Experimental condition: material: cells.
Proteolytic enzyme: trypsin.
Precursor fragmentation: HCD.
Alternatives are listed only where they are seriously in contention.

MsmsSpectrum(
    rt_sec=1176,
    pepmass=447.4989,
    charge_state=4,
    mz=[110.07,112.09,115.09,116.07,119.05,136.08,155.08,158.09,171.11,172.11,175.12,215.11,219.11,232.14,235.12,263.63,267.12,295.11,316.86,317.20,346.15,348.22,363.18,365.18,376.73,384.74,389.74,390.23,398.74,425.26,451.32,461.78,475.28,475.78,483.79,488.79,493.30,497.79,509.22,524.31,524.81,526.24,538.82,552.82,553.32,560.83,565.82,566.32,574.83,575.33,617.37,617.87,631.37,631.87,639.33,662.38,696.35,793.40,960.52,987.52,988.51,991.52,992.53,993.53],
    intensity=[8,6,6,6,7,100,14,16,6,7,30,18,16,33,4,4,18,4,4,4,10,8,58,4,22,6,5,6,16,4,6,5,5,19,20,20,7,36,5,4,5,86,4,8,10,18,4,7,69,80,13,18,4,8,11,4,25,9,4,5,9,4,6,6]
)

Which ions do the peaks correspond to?
y1+ at 175.12, y2+ at 232.14, y3+ at 363.18, y4+ at 526.24, y4++ at 263.63, y5+ at 639.33, y6+ at 696.35, y7+ at 793.40, b3++ at 348.22, b4++ at 398.74, b6++ at 497.79, b8++ at 574.83, b9++ at 631.37, y1-NH3+ at 158.09, y2-NH3+ at 215.11, y3-NH3+ at 346.15, y4-NH3+ at 509.22, b4-H2O++ at 389.74, b4-NH3++ at 390.23, b6-H2O++ at 488.79, b8-H2O++ at 565.82, PG internal at 155.08, GI internal at 171.11, PH internal at 235.12, YM-CO internal at 267.12, YM internal at 295.11, imm(H) at 110.07, imm(R-NH3) at 112.09, imm(Y) at 136.08, b8++ M+1 at 575.33

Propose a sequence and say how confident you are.
[+304.2071]-RPHTPTPGIYMGR
Est. probability: 99%

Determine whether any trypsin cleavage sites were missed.
It has none.

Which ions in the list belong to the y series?
y1, y2, y3, y4, y5, y6 and y7.